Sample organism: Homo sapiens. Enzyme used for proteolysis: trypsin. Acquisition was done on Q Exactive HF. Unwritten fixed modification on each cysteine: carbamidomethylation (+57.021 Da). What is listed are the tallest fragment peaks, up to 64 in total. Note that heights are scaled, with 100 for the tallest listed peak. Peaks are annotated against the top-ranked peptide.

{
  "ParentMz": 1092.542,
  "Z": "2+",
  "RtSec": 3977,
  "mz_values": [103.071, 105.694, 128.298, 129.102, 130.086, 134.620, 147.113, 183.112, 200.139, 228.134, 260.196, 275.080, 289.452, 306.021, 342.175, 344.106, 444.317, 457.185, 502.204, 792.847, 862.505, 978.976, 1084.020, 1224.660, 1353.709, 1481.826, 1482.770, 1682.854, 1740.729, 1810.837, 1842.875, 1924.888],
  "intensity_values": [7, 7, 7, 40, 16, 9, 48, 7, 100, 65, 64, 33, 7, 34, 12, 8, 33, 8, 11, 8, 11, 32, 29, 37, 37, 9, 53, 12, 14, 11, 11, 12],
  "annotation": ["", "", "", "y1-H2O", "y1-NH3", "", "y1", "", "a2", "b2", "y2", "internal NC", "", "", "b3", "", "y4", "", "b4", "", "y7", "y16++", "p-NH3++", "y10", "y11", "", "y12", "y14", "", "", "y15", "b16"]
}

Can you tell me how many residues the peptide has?
The peptide has 18 residues.

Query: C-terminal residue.
K, lysine.

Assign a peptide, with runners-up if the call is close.
1. NINCSIEESFQRFDAILK (confidence 99%)

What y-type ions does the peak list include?
y1, y2, y4, y7, y10, y11, y12, y14, y15 and y16.

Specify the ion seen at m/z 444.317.
What appears at m/z 444.317 is y4, namely the last 4 residues (AILK), charge 1+.

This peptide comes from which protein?
Hydroxymethylglutaryl-CoA lyase, mitochondrial (HMGCL, P35914), residues 138 to 155.

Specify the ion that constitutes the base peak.
m/z 200.139 is a2: the first 2 residues (NI), charge 1+, minus CO.